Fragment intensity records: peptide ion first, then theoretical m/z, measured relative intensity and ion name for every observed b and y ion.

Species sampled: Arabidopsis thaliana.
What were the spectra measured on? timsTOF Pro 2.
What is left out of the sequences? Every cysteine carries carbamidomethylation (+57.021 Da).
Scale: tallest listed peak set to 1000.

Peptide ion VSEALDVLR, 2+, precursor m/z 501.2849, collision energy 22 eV
316.150/337 = b3+
387.187/387 = b4+
502.298/344 = y4+
615.298/538 = b6+
615.382/844 = y5+
686.420/425 = y6+
815.462/75 = y7+
902.494/1000 = y8+

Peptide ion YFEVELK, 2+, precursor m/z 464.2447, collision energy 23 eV
260.197/1000 = y2+
389.239/746 = y3+
488.308/623 = y4+
617.350/908 = y5+
764.419/608 = y6+

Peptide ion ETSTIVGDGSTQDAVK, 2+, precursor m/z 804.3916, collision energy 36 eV
419.177/825 = b4+
532.261/729 = b5+
631.330/404 = b6+
688.351/392 = b7+
748.384/584 = y7+
803.378/572 = b8+
805.405/747 = y8+
920.432/572 = y9+
977.453/976 = y10+
1076.522/1000 = y11+
1189.606/512 = y12+
1290.654/632 = y13+
1362.602/277 = b14+

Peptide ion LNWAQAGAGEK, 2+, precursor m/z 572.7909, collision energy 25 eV
228.134/952 = b2+
333.177/1000 = y3+
461.235/392 = y5+
532.273/912 = y6+
660.331/432 = y7+
731.368/672 = y8+
917.448/480 = y9+

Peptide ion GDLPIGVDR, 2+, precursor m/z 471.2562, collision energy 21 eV
286.140/735 = b3+
383.193/667 = b4+
446.236/626 = y4+
559.320/558 = y5+
656.373/1000 = y6+
769.457/163 = y7+

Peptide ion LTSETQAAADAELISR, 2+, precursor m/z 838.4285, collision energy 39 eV
262.151/168 = y2+
375.235/623 = y3+
431.214/755 = b4+
488.319/385 = y4+
532.261/510 = b5+
660.320/636 = b6+
688.399/608 = y6+
731.357/615 = b7+
803.426/482 = y7+
874.463/581 = y8+
945.500/315 = y9+
1016.537/818 = y10+
1144.596/629 = y11+
1245.643/385 = y12+
1461.718/1000 = y14+

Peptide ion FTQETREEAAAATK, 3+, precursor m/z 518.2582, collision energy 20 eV
248.160/732 = y2+
249.123/389 = b2+
377.182/358 = b3+
461.272/189 = y5+
506.225/377 = b4+
511.233/509 = b8++
524.275/679 = y10++
532.309/441 = y6+
546.751/789 = b9++
582.270/559 = b10++
588.796/1000 = y11++
652.826/819 = y12++
653.307/502 = b12++
703.350/479 = y13++

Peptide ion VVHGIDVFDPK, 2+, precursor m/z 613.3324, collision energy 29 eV
506.309/1000 = b5+
605.329/331 = y5+
621.336/630 = b6+
720.356/552 = y6+
833.440/260 = y7+
890.462/493 = y8+
982.499/675 = b9+
1027.521/364 = y9+
1126.589/357 = y10+

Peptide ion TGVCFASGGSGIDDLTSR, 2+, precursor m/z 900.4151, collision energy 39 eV
262.151/493 = y2+
418.175/630 = b4+
476.283/710 = y4+
565.244/645 = b5+
591.310/768 = y5+
636.281/725 = b6+
723.313/594 = b7+
780.334/500 = b8+
837.356/500 = b9+
876.442/1000 = y8+
924.388/652 = b10+
963.474/717 = y9+
1020.496/674 = y10+
1077.517/449 = y11+
1164.549/826 = y12+
1235.586/732 = y13+
1382.655/210 = y14+

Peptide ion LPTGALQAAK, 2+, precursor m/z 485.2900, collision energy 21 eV
289.187/1000 = y3+
312.192/368 = b3+
417.246/510 = y4+
530.330/574 = y5+
553.334/310 = b6+
601.367/645 = y6+
658.388/568 = y7+
681.393/71 = b7+
752.430/65 = b8+
759.436/536 = y8+
856.489/529 = y9+